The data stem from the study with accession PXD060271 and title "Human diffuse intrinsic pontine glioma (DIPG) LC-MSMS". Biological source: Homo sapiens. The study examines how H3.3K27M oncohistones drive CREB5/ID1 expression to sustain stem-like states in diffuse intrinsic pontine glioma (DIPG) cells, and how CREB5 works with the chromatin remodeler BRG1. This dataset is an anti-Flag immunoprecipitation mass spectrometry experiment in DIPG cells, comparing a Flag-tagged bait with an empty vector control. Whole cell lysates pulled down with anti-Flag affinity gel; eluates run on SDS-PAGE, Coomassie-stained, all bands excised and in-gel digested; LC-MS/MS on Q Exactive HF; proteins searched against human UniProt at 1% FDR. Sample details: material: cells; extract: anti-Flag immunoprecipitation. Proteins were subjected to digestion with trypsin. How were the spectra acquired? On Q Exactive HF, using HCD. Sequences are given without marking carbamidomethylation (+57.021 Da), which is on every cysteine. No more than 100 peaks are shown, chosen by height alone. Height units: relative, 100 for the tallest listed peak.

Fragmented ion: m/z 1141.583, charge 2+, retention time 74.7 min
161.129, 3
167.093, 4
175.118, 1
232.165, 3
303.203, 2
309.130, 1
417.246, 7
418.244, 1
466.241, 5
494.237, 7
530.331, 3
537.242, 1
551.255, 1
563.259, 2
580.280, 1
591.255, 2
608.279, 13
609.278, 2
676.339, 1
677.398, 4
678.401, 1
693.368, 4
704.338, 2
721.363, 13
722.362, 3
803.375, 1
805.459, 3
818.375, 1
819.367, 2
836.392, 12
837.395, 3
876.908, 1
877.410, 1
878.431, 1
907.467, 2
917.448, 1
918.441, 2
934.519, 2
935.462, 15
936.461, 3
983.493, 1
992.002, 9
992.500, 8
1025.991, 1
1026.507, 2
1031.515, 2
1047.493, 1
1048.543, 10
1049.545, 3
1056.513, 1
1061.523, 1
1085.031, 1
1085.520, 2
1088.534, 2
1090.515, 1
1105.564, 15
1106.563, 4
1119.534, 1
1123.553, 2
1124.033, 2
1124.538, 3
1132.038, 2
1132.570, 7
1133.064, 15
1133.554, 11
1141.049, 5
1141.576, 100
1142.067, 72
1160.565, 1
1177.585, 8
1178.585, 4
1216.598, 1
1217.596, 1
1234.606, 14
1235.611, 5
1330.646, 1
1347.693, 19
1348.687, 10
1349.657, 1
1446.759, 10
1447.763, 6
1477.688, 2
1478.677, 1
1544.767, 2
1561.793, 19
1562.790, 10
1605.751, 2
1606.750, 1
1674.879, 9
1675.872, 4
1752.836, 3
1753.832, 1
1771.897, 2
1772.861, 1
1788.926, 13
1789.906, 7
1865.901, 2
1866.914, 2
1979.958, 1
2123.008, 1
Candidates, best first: none found
Observed mass: 2281.151 Da